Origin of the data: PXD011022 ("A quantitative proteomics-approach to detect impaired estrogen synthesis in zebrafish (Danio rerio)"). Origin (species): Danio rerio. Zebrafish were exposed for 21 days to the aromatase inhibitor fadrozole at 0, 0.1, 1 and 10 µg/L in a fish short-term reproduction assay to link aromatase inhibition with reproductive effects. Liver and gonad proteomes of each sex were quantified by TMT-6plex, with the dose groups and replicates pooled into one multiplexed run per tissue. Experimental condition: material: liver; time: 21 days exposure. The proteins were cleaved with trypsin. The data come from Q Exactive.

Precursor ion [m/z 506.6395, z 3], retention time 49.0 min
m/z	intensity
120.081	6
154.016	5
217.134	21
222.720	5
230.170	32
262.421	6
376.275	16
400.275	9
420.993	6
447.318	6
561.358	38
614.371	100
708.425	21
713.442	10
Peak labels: 614.371 b4; 561.358 y4; 230.170 intact tag; 708.425 y5; 376.275 y1; 713.442 b5; 400.275 b2; 120.081 immonium F; 447.318 y2
Likeliest peptide: (tmt)-AVVDVPFGGAK(tmt)
P(correct): 99%
Mods: a TMT 6/10/11-plex tag on the N-terminus and a TMT 6/10/11-plex tag on K11
Theoretical neutral mass: 1516.9019 Da
Error: -3.4 ppm
Cleavages seen: 7 of 10